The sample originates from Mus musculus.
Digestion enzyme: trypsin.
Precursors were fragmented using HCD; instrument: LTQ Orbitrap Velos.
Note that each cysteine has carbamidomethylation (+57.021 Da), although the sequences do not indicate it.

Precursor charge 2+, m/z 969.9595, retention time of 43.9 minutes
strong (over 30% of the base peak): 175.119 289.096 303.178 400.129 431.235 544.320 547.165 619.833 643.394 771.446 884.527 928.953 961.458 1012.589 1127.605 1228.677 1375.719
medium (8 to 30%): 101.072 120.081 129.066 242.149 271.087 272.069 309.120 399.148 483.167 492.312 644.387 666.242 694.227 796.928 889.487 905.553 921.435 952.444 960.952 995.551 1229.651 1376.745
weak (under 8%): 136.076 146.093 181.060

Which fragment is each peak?
101.072: a1, 120.081: imm(F), 175.119: y1, 242.149: internal QI, 271.087: b2-18, 272.069: b2-17, 289.096: b2, 303.178: y2, 399.148: b3-18, 400.129: b3-17, 431.235: y3, 544.320: y4, 547.165: b4-17, 643.394: y5, 694.227: b5-17, 771.446: y6, 884.527: y7, 960.952: precursor-18^2, 961.458: precursor-17^2, 995.551: y8-17, 1012.589: y8, 1127.605: y9, 1228.677: y10, 1375.719: y11

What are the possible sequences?
QCQM[+15.9949]FTDQIQVLQQR (very high)